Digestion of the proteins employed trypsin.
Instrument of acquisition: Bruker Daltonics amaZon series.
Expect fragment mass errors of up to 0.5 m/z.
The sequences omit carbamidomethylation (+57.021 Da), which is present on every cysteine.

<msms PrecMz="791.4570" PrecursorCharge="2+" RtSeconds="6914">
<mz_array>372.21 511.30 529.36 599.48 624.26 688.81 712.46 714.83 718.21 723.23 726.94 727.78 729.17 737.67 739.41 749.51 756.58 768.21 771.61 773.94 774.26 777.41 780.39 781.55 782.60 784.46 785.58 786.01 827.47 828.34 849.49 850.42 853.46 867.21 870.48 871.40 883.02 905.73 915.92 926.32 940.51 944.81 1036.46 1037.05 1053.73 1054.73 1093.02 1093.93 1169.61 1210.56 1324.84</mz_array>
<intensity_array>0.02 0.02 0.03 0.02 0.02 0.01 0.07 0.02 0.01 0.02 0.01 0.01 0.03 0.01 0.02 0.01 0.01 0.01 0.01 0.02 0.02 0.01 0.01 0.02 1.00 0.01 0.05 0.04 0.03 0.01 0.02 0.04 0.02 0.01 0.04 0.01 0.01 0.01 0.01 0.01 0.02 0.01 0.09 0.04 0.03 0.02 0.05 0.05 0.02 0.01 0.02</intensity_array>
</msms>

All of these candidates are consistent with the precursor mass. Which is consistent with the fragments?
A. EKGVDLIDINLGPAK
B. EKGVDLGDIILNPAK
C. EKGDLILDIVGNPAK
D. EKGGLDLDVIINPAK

(A)

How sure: 99%
Ion assignments: 529.36 b5+, 712.46 y7+, 782.60 parent-H2O++, 827.47 y8+, 828.34 y8+ iso1, 870.48 b8+, 871.40 b8+ iso1, 1036.46 y10-NH3+, 1053.73 y10+